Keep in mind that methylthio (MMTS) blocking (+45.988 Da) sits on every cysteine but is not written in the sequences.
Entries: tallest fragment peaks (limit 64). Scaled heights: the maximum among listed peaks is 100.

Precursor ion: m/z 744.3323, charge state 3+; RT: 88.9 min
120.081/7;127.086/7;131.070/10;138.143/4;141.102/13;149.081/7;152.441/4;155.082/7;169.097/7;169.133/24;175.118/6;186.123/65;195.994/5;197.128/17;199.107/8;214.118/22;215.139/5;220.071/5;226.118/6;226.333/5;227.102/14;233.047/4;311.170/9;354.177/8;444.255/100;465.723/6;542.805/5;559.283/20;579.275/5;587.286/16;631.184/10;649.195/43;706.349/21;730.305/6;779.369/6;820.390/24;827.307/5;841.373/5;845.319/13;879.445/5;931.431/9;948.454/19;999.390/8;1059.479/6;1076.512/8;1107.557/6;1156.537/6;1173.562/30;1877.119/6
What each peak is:
* 120.081 = Imm-F
* 127.086 = internal PG-CO
* 155.082 = internal PG
* 169.133 = internal VP-CO
* 175.118 = y1
* 186.123 = a2
* 197.128 = internal VP
* 199.107 = internal PT
* 214.118 = b2
* 226.118 = internal PGA
* 227.102 = internal PE
* 311.170 = b3
* 354.177 = internal PGAQ
* 444.255 = y4
* 465.723 = y8-H2O 2+
* 559.283 = y5
* 587.286 = y11 2+
* 649.195 = internal PEGCTD
* 706.349 = y6
* 820.390 = y7
* 931.431 = y8-NH3
* 948.454 = y8
* 1059.479 = y10-NH3
* 1076.512 = y10
* 1156.537 = y11-NH3
* 1173.562 = y11
Assignment: NVPVPEGCTDPGAQNFDPTAR, very high, 99%
Modified residues: only the fixed ones; Chemical formula: C93H143N27O33S2; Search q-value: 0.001; Protein: Ribulose bisphosphate carboxylase/oxygenase activase, chloroplastic (AXG93_3242s1460, A0A176WIP6); Protein positions: 446-466; Neutral mass: 2229.975 Da; Specificity: one end was not made by the enzyme; Stretches of unproven order: N1-V2, V4-D10, G12-A13, P18-A20

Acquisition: Sample species: Marchantia polymorpha. Proteins were subjected to digestion with trypsin. Tandem mass spectra were obtained on Orbitrap Exploris 480 by means of HCD fragmentation.